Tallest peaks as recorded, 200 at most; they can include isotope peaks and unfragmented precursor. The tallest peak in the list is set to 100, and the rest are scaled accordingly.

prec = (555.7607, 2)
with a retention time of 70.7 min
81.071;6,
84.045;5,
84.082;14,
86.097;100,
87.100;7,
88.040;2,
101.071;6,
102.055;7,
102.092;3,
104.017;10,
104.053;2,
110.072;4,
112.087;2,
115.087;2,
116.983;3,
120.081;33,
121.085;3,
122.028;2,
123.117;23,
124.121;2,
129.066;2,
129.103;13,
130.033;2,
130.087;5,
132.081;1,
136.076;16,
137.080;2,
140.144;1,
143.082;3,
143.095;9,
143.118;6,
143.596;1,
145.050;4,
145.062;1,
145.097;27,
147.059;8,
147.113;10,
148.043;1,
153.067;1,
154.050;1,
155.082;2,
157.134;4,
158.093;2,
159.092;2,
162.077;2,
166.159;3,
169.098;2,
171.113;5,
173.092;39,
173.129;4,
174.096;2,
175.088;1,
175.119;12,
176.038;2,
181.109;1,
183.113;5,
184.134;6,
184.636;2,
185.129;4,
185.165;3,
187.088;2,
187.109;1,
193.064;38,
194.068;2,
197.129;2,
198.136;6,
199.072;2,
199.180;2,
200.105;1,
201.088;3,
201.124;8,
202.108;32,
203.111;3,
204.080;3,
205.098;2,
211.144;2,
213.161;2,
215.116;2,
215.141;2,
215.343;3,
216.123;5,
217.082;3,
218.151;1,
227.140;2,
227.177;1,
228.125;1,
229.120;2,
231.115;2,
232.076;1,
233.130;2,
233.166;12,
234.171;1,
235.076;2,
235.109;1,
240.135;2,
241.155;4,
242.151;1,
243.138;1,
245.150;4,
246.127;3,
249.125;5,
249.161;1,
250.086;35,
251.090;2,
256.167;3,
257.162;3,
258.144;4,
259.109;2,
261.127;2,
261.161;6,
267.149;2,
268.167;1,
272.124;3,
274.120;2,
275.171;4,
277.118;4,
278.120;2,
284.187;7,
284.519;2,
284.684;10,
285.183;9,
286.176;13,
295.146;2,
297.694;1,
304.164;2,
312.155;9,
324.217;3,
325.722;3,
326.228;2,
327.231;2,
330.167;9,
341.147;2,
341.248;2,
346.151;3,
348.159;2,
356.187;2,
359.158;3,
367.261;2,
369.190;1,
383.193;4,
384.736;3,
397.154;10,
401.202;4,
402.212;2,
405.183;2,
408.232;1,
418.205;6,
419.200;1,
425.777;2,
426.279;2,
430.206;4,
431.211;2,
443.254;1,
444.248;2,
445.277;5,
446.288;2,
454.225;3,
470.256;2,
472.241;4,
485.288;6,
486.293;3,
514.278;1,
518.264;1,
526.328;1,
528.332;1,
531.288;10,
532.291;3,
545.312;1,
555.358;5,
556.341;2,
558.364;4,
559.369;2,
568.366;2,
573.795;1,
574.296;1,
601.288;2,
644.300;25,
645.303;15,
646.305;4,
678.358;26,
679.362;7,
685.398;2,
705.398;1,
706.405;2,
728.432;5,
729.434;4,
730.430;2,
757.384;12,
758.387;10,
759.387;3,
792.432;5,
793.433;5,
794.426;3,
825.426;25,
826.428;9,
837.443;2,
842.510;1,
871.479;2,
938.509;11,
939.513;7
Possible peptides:
- ISEIAAEFGC(pam) | very likely, 85%
Modifications: propionamide on C10
Precursor mass error: +0.5 ppm
Matched intensity: 27%
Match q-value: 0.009
Protein match: Inositol 2-dehydrogenase (Esi_0249_0030, D7FTB5)
Location: 382-391
Order taken from the database: I1-S2, A5-E7
Matched peaks:
m/z 86.097: immonium L/I
m/z 193.064: y1
m/z 250.086: y2
m/z 120.081: immonium F
m/z 397.154: y3
m/z 330.167: b3
m/z 312.155: b3-H2O
m/z 201.124: b2
m/z 102.055: immonium E
m/z 87.100: immonium L/I 13C
m/z 183.113: b2-H2O
m/z 84.045: immonium E-H2O
m/z 401.202: SEIA internal
m/z 173.129: a2
m/z 272.124: AAE internal
m/z 121.085: immonium F 13C
m/z 256.167: IAA internal
m/z 251.090: y2 13C
m/z 194.068: y1 13C
m/z 232.076: y2-H2O
m/z 443.254: b4

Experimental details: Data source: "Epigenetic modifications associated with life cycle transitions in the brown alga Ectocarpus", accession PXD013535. Material from Ectocarpus siliculosus was analysed. Conditions of this sample: strain: Ec32; material: histones from isolated nuclei; extract: acid-extracted histones, SDS-PAGE gel band, protease digest. Peptides were generated by digestion with trypsin. The fragmentation method was HCD, and the measurements were made on Q Exactive HF-X.